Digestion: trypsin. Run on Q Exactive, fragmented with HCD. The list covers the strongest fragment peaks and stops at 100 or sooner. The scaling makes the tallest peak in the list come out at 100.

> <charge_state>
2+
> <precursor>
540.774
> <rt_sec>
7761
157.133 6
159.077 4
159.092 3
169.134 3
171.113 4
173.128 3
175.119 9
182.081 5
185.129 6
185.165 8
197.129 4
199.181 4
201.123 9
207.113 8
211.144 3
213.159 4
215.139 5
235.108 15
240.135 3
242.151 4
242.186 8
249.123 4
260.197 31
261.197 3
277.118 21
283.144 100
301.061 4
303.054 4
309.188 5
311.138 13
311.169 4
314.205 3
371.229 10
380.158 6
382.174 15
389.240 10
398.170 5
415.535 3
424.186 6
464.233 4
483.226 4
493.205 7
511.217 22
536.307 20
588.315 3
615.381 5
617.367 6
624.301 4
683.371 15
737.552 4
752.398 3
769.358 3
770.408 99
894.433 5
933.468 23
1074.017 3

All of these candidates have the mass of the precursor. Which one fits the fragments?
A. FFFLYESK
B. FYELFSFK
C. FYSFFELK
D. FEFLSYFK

C, which is FYSFFELK. Matched b and y fragment ions: 1 for A, 3 for B, 8 for C and 4 for D.

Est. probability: 99%
Ions assigned:
- y2, 260.197
- y3, 389.240
- y4, 536.307
- y5, 683.371
- y6, 770.408
- y7, 933.468
- b2, 311.138
- b3, 398.170
- y2-H2O, 242.186
- y3-H2O, 371.229
- y6-H2O, 752.398
- b3-H2O, 380.158
- a2, 283.144
- int. SF-CO, 207.113
- int. SF, 235.108
- int. FE-CO, 249.123
- int. FE, 277.118
- int. SFF, 382.174
- int. FFE, 424.186
- int. SFFE, 511.217